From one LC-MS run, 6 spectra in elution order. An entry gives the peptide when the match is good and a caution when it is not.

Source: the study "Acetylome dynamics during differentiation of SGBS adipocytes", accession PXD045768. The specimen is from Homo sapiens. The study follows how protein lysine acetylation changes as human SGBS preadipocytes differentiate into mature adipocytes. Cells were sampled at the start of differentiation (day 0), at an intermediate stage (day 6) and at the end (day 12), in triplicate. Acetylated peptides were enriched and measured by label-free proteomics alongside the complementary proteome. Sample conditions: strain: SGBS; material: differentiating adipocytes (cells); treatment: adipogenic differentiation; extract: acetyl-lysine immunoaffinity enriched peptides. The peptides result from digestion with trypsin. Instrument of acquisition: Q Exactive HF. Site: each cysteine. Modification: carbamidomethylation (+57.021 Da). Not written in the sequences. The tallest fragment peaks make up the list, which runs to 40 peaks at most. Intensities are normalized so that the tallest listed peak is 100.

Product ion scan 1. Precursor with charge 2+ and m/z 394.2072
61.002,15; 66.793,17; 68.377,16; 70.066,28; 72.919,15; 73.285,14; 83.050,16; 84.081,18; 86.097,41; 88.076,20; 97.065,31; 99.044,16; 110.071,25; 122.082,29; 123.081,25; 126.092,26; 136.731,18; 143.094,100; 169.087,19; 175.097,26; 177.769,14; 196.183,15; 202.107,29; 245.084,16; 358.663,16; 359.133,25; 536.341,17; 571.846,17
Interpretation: no peptide assigned

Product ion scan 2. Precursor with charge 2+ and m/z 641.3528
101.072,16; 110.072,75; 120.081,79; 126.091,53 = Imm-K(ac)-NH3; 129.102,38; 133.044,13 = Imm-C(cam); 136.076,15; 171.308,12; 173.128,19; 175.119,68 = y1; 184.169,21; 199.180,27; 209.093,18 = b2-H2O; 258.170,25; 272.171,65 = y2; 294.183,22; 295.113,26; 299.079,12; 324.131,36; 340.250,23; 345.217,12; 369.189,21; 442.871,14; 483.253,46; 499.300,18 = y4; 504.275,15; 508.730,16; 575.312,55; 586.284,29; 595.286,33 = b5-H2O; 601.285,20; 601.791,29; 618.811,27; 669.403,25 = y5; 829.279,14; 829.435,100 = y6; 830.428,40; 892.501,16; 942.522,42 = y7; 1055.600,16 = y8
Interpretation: EPIICK[+42.0106]NIPR (near certain)

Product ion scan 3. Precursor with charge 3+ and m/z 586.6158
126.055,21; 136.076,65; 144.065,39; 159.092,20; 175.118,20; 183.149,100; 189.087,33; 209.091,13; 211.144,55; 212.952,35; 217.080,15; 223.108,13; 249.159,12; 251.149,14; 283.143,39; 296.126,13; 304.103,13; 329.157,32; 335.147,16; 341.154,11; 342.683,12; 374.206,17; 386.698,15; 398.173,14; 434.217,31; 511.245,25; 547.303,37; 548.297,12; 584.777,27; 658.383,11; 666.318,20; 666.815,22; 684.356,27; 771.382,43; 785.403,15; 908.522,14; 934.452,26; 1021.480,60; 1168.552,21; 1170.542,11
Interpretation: none found

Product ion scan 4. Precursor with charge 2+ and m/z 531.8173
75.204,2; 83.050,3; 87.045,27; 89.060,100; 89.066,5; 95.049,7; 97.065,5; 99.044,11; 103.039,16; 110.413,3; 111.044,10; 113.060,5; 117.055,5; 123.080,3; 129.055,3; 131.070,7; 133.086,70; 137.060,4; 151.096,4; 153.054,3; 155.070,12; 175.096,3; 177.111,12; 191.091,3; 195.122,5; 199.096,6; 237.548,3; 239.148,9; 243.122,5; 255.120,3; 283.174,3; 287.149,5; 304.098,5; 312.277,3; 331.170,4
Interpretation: no reliable match

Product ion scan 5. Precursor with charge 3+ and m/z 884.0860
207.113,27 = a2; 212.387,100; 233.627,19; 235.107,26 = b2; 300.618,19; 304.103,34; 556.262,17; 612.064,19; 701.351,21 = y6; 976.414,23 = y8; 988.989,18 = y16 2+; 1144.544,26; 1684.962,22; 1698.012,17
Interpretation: YAEYFLRPMLQYVCDNSPEVR (toss-up)

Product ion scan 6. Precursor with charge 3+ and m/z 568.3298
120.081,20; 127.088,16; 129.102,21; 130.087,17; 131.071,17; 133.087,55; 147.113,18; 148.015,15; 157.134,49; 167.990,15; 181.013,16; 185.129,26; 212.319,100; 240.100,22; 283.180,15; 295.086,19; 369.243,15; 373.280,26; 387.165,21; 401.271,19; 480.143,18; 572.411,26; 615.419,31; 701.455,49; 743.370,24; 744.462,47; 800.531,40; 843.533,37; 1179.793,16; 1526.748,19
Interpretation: not identified